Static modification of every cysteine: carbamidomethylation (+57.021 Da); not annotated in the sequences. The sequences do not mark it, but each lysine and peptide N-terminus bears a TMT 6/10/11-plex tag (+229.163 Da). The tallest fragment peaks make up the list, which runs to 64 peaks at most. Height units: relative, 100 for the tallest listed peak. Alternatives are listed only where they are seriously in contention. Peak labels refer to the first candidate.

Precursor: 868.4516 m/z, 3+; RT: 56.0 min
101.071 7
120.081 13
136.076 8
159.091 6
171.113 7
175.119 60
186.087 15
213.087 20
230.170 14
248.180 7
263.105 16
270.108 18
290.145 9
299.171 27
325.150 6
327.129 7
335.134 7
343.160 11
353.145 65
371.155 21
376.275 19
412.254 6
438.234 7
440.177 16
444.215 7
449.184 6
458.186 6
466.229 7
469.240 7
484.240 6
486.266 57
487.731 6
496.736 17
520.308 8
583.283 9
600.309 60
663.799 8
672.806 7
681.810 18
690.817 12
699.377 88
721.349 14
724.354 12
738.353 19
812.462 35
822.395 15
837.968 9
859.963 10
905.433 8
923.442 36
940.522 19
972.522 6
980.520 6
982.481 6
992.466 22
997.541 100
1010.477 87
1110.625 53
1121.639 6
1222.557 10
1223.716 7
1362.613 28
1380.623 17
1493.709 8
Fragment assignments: y1 175.119; y2 290.145; y4 486.266; y5 600.309; y6 699.377; y7 812.462; y8 940.522; y9 997.541; y10 1110.625; y11 1223.716; b3 721.349; b4 822.395; b5 923.442; b6 1010.477; b8 1222.557; b10 1380.623; b11 1493.709; y4-NH3 469.240; y5-NH3 583.283; y9-NH3 980.520; b5-H2O 905.433; b6-H2O 992.466; b10-H2O 1362.613; a6 982.481; internal-LG 171.113; internal-GQ 186.087; internal-PD 213.087; internal-PDG 270.108; internal-LGQ 299.171; internal-PDGT 371.155; internal-ILGQ 412.254; internal-PDGTI 484.240; Q immonium 101.071; W immonium 159.091; cleaved tag 230.170
Proposed sequence: SWW[Dioxidation]TTSPDGTILGQIVNPVDR
Confidence: 45%
Lower-ranked matches: SW[Dioxidation]WTTSPDGTILGQIVNPVDR, probability 45%
These differ only in where the modification sits.

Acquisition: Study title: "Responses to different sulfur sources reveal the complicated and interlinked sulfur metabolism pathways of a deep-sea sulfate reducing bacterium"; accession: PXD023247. Source species: Oceanidesulfovibrio marinus. Experimental condition: run type: fraction series; strain: CS1; material: cells. Digestion: trypsin. Which instrument and fragmentation? Q Exactive Plus and HCD.